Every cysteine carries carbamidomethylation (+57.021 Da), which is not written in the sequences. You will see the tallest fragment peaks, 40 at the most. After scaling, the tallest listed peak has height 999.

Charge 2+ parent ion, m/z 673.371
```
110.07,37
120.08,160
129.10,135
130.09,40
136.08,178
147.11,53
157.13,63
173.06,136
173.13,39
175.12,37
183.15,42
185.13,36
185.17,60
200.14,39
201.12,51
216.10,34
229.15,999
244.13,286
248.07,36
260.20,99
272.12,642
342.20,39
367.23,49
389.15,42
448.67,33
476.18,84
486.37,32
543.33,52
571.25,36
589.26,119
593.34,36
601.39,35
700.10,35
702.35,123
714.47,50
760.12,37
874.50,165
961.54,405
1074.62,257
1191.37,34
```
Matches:
1) DGVISCLDLILK	confident, 99%
Modifications: only the fixed ones; Chemical formula: C59H104N14O19S; Theoretical neutral mass: 1344.7323 Da; Matched intensity: 54%; Protein: Cytoskeleton-associated protein 5 (Ckap5, A2AGT5); Protein's organism: Mus musculus; Precursor neutral mass: 1344.727 Da; Residues the ladder does not order: D1-G2
Fragment matches:
```
110.07,37 [?]
120.08,160 [?]
129.10,135 [y1-H2O+]
130.09,40 [y1-NH3+]
136.08,178 [?]
147.11,53 [y1+]
157.13,63 [?]
173.06,136 [b2+]
173.13,39 [internal-IS-CO]
175.12,37 [?]
183.15,42 [?]
185.13,36 [?]
185.17,60 [?]
200.14,39 [?]
201.12,51 [internal-IS]
216.10,34 [?]
229.15,999 [?]
244.13,286 [a3+]
248.07,36 [internal-SC]
260.20,99 [y2+]
272.12,642 [b3+]
342.20,39 [internal-LDL]
367.23,49 [?]
389.15,42 [internal-CLD]
448.67,33 [?]
476.18,84 [internal-SCLD]
486.37,32 [y4+]
543.33,52 [?]
571.25,36 [?]
589.26,119 [?]
593.34,36 [?]
601.39,35 [y5+]
700.10,35 [?]
702.35,123 [?]
714.47,50 [y6+]
760.12,37 [?]
874.50,165 [y7+]
961.54,405 [y8+]
1074.62,257 [y9+]
1191.37,34 [?]
```

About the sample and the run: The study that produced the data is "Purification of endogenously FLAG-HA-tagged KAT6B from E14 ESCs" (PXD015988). The sample was taken from Mus musculus. Conditions of this sample: strain: E14 embryonic stem cells; material: nuclear extract; genotype: endogenous N-terminal FLAG-HA-tagged Kat6b; treatment: FLAG affinity purification, bait KAT6B; extract: anti-FLAG pull-down eluate, in-gel trypsin digest. Protease used: trypsin. The spectra come from Orbitrap Fusion Lumos, and fragmentation was by HCD.